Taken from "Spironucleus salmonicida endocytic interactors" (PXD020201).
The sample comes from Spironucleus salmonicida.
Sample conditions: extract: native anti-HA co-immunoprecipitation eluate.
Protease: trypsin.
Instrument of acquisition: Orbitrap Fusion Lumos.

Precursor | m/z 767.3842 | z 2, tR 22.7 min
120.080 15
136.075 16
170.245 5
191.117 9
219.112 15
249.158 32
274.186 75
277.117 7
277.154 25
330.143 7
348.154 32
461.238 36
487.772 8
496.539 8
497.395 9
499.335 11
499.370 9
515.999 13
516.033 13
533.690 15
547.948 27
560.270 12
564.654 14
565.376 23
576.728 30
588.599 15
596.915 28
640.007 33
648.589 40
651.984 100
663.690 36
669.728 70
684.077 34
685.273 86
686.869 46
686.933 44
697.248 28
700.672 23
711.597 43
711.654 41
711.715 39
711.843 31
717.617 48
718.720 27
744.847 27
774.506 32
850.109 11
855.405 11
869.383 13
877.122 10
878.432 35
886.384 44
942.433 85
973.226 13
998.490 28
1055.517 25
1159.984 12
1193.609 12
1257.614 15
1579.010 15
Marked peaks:
- imm F, 120.080
- imm Y, 136.075
- a2, 249.158
- b2, 277.154
- b4-H2O, 461.238
- y7, 855.405
- y8-CH4SO, 878.432
- y8, 942.433
- y9, 1055.517
- y11-CH4SO, 1193.609
- y11, 1257.614
Peptide: IYTTISQSQAM(ox)FK (90%)
Formula: C68H108N16O22S
Precursor mass error: -0.4 ppm
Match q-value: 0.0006
Organism: Spironucleus salmonicida
Order not fixed by the main ion series: I1-Y2, Q7-K13